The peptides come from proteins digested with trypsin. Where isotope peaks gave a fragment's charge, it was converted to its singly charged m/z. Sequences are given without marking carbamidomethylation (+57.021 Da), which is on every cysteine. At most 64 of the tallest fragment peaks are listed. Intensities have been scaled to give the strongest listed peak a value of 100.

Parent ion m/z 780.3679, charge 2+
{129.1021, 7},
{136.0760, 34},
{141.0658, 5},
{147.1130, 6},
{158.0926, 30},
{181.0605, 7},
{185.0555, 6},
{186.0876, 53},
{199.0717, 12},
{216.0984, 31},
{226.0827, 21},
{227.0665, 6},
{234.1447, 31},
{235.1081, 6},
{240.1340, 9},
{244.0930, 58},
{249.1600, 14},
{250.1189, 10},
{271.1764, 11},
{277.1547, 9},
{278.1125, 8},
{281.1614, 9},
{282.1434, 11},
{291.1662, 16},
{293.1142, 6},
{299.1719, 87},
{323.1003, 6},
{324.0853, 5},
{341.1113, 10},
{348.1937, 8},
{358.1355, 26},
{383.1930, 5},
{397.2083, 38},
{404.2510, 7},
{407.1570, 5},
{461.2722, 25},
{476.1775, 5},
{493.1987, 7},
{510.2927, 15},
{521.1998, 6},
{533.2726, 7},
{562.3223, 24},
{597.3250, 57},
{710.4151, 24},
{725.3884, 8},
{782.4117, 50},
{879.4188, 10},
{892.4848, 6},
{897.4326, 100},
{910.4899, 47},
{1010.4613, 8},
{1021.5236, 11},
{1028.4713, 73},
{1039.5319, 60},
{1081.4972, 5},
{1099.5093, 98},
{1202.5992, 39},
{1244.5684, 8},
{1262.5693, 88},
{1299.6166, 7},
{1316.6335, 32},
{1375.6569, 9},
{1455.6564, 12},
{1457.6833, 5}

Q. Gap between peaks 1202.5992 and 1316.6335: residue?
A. The difference is 114.0343, which corresponds to asparagine (N), residue mass 114.0429.

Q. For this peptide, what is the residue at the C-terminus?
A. K = lysine.

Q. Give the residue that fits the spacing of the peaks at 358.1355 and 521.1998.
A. Peak-to-peak difference 163.0643; matches tyrosine (Y), residue mass 163.0633.

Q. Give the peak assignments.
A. {"y1 +K": 147.1130, "y2 +S": 234.1447, "y3 +Y": 397.2083, "y4 +L": 510.2927, "y5 +S": 597.3250, "y6 +I": 710.4151, "y8 +EA": 910.4899, "y9 +E": 1039.5319, "y10 +Y": 1202.5992, "y11 +N": 1316.6335, "b2 +NE": 244.0930, "b3 +N": 358.1355, "b4 +Y": 521.1998, "y1-H2O": 129.1021, "y8-H2O": 892.4848, "y9-H2O": 1021.5236, "y11-NH3": 1299.6166, "b2-H2O": 226.0827, "b2-NH3": 227.0665, "b3-NH3": 341.1113, "a2": 216.0984, "ENY internal": 407.1570, "imm Y": 136.0760}

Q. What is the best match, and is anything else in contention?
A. NENYEEAISLYSK [firm]